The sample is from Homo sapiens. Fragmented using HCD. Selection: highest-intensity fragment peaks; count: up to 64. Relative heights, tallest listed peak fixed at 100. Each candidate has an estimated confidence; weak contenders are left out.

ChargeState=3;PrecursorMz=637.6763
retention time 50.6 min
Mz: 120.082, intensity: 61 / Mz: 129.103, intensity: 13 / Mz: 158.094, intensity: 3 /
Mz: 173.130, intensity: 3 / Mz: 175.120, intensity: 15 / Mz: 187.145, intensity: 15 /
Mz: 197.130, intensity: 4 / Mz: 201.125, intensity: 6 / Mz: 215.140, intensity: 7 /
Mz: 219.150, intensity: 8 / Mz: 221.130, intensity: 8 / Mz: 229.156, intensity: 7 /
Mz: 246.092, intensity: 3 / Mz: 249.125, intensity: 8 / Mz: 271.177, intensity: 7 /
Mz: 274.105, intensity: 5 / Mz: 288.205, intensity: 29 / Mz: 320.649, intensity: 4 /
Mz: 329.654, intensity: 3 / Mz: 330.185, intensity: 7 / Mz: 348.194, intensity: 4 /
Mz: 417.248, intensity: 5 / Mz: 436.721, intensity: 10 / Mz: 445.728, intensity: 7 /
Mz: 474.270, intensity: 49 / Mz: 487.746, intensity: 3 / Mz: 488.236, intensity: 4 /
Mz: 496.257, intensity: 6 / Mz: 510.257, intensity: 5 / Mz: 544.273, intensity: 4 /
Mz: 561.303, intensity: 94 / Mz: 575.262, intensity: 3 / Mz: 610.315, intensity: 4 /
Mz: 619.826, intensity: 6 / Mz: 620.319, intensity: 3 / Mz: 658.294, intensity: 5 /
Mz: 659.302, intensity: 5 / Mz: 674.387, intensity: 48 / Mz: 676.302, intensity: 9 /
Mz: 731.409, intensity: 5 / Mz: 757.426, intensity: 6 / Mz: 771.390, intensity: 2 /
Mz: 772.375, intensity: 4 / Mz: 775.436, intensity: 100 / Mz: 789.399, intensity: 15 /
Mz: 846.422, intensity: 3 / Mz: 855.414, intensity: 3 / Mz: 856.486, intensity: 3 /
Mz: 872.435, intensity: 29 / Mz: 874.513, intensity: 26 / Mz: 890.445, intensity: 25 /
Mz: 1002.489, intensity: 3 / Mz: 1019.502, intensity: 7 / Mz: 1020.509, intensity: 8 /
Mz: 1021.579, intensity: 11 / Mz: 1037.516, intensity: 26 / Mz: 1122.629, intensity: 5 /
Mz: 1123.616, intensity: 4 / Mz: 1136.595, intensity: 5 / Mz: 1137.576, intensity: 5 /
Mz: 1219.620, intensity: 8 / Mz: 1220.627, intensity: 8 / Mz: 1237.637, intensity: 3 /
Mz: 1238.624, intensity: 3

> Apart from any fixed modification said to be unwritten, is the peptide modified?
Negative.

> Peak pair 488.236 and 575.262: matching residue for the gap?
The observed gap, 87.026, agrees with the residue mass of serine (S), 87.032.

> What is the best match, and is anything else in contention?
KNMNSTLTFVTLSGELR
How sure: 99%

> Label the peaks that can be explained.
175.120: y1
288.205: y2
417.248: y3
474.270: y4
561.303: y5
674.387: y6
775.436: y7
874.513: y8
1021.579: y9
1122.629: y10
488.236: b4
575.262: b5
789.399: b7
890.445: b8
445.728: b8^2
1037.516: b9
1136.595: b10
1237.637: b11
158.094: y1-NH3
271.177: y2-NH3
544.273: y5-NH3
757.426: y7-H2O
856.486: y8-H2O
658.294: b6-H2O
329.654: b6-H2O^2
771.390: b7-H2O
772.375: b7-NH3
872.435: b8-H2O
436.721: b8-H2O^2
1019.502: b9-H2O
510.257: b9-H2O^2
1219.620: b11-H2O
610.315: b11-H2O^2
173.130: int(VT-CO)
187.145: int(TL-CO)
197.130: int(TL-H2O)
201.125: int(VT)
215.140: int(TL)
221.130: int(TF-CO)
246.092: int(NM)
249.125: int(TF)
274.105: int(SGE)
330.185: int(TFV-H2O)
348.194: int(TFV)
120.082: immonium F
1020.509: b9-H2O 13C
1220.627: b11-H2O 13C

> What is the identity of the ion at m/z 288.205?
The ion y2 accounts for m/z 288.205: the last 2 residues (LR), charge 1+.

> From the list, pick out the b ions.
b4, b5, b7, b8, b9, b10 and b11.

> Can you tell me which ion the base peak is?
That's y7 at m/z 775.436, in other words the last 7 residues (TLSGELR), charge 1+.